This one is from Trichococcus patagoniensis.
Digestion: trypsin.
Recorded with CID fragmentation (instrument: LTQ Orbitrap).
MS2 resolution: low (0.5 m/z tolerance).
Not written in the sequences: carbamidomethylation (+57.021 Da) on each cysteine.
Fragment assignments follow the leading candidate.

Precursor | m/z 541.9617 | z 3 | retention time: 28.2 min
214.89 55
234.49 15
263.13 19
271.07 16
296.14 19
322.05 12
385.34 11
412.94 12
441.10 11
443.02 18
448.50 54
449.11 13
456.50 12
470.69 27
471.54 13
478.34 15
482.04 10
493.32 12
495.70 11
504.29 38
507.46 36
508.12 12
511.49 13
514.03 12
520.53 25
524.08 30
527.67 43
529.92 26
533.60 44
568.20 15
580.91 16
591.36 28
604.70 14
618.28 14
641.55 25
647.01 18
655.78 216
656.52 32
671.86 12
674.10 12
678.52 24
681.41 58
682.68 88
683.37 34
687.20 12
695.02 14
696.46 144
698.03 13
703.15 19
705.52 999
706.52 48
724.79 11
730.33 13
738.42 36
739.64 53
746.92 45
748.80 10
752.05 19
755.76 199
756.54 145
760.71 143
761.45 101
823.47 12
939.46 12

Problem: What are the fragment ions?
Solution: [(696.46, "y5"), (591.36, "y9^2"), (655.78, "y10^2"), (705.52, "y11^2"), (755.76, "y12^2"), (739.64, "b12^2"), (678.52, "y5-18"), (746.92, "y12-18^2")]

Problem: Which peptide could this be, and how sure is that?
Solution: LTVEDLEKYRTEK (confidence 0.99)

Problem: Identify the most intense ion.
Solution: m/z 705.52, ion y11^2, the last 11 residues (VEDLEKYRTEK), charge 2+.